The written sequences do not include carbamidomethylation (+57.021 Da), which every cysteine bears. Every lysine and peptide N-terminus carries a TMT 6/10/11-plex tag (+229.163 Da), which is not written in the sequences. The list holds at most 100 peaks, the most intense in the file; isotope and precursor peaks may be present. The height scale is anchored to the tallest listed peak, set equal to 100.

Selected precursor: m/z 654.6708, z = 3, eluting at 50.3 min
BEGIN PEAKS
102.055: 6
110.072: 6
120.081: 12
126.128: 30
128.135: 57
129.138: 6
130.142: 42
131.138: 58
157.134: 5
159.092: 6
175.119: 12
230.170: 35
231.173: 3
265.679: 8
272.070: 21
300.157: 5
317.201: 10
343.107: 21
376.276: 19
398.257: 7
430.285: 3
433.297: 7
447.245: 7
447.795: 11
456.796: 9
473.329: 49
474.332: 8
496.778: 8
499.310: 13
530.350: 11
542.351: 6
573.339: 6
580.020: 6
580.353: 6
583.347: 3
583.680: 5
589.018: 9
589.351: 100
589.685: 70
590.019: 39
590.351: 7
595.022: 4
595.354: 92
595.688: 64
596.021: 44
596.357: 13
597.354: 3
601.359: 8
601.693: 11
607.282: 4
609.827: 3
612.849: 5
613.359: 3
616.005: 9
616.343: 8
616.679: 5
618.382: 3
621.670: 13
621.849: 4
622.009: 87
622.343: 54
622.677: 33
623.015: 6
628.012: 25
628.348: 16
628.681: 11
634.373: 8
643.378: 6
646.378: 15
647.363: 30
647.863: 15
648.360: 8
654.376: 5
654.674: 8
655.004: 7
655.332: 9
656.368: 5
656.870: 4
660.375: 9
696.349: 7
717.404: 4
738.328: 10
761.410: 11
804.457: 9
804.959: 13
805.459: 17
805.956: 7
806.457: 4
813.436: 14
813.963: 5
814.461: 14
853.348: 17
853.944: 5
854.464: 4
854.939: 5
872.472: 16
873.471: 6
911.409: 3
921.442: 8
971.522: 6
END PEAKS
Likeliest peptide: SIS[+79.9663]FPEVPRS[+79.9663]PK
Probability: 0.99
Modifications: phosphorylation on S3 and phosphorylation on S10; Chemical formula: C77[13C]8H140N18[15N]2O28P2; Calculated monoisotopic mass: 1960.9830 Da; Precursor mass error: +3.8 ppm; Share of listed intensity explained: 40%; Source protein: Supervillin (Svil, Q8K4L3); Position in protein: 218-229; Organism: Mus musculus; Neutral mass: 1960.991 Da
Ion assignments:
ion	m/z
E immonium	102.055
F immonium	120.081
tag reporter	126.128
tag reporter	128.135
tag reporter	129.138
tag reporter	130.142
tag reporter	131.138
cleaved tag	230.170
cleaved tag+i	231.173
b1	317.201
y1	376.276
y5-H3PO4^2	398.257
b2	430.285
y5^2	447.245
y6-H3PO4^2	447.795
y2	473.329
y2+i	474.332
y6^2	496.778
b3-H3PO4	499.310
y3-H3PO4	542.351
y8^2	609.827
b9-H3PO4^2	612.849
p-H3PO4^3	622.009
p-H3PO4^3+i	622.343
p-H3PO4^3+2i	622.677
p-H3PO4^3+3i	623.015
y9-H3PO4^2	634.373
b4-H3PO4	646.378
b10-H3PO4^2	696.349
b6-H3PO4	872.472
b6-H3PO4+i	873.471

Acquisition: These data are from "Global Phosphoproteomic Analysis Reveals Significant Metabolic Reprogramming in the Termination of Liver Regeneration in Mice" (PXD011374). The sample was obtained from Mus musculus. Sample details: material: liver; extract: phosphopeptides (IMAC enrichment). Proteolysis was carried out with trypsin. Acquired on Q Exactive Plus with HCD.